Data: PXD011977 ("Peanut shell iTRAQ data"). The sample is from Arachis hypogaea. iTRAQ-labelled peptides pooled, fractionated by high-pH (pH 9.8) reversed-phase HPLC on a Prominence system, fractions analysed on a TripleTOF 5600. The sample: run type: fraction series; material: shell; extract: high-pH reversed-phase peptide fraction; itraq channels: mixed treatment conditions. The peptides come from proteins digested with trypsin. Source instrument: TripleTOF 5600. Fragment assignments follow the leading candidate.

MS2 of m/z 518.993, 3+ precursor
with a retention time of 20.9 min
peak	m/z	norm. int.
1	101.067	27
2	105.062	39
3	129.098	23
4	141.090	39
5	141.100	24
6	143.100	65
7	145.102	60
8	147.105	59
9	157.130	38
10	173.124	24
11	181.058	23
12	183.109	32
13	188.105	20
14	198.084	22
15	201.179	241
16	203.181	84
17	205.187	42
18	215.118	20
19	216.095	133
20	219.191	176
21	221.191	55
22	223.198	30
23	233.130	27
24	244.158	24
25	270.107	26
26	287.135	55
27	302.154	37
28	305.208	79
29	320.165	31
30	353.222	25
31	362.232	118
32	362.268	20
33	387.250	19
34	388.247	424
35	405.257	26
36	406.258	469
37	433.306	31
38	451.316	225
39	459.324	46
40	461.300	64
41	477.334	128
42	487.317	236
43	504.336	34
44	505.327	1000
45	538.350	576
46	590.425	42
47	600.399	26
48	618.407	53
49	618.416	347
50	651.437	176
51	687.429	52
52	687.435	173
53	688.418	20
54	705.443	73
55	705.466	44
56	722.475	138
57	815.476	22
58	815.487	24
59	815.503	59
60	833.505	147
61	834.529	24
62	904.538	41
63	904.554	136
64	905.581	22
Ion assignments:
451.316  y1 +K(+304.21)
538.350  y2 +S
651.437  y3 +L
722.475  y4 +A
406.258  b1 +(+304.21)-T
505.327  b2 +V
618.416  b3 +I
705.443  b4 +S
833.505  b5 +Q
904.538  b6 +A
433.306  y1-H2O
353.222  y4-NH3 2+
487.317  b2-H2O
600.399  b3-H2O
687.435  b4-H2O
815.487  b5-H2O
477.334  a2
590.425  a3
188.105  int(SQ-CO)
216.095  int(SQ)
287.135  int(SQA)
Interpretation: (+304.21)-TVISQALSK(+304.21) (firm, 99%)
Molecular formula: C55[13C]14H123N17[15N]2O20
Share of listed intensity explained: 62%
Cleavages seen: 8 of 8
Organism: Arachis hypogaea
Observed mass: 1553.957 Da